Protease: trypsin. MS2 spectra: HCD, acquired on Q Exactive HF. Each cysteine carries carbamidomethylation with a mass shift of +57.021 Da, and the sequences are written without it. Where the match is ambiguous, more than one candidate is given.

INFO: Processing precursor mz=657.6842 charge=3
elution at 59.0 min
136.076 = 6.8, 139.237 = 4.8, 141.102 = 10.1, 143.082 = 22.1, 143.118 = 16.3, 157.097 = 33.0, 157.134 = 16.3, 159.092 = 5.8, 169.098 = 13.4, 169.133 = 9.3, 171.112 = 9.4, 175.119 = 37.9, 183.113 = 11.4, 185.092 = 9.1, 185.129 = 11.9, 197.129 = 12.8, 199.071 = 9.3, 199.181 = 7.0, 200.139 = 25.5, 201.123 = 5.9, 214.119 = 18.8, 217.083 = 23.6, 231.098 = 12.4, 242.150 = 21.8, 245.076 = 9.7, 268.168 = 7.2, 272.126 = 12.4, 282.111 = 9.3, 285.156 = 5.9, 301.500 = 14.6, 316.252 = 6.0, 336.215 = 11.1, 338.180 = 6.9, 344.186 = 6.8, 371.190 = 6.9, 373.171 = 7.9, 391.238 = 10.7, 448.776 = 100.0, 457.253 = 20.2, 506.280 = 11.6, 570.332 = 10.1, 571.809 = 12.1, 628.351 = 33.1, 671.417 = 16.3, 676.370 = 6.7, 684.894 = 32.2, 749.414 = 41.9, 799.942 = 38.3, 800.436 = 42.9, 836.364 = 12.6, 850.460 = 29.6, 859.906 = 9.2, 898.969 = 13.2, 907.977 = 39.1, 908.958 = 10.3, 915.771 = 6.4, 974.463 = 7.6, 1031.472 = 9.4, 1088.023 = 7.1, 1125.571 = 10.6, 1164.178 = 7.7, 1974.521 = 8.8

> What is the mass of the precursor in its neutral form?
Take the m/z, subtract 1.00728, multiply what remains by 3, and you get 1970.031 Da.

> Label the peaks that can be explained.
y1 +R (175.119), y4 +PAN (457.253), y5 +I (570.332), y8(2+) +GLR (448.776), y10(2+) +MD (571.809), y11(2+) +I (628.351), y12(2+) +L (684.894), y13(2+) +E (749.414), y14(2+) +T (799.942), y15(2+) +T (850.460), y16(2+) +D (907.977), b2 +GV (157.097), b3 +D (272.126), b4 +T (373.171), b17(2+) (898.969), int. PA-28 (141.102), int. GL-28 (143.118), int. PA (169.098), int. GL (171.112), int. DT-18 (199.071), int. DT (217.083), int. TE (231.098), y14(2+) iso1 (800.436)

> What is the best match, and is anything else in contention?
GVDTTELIMDGLRIPANR
Certainty: firm, 99%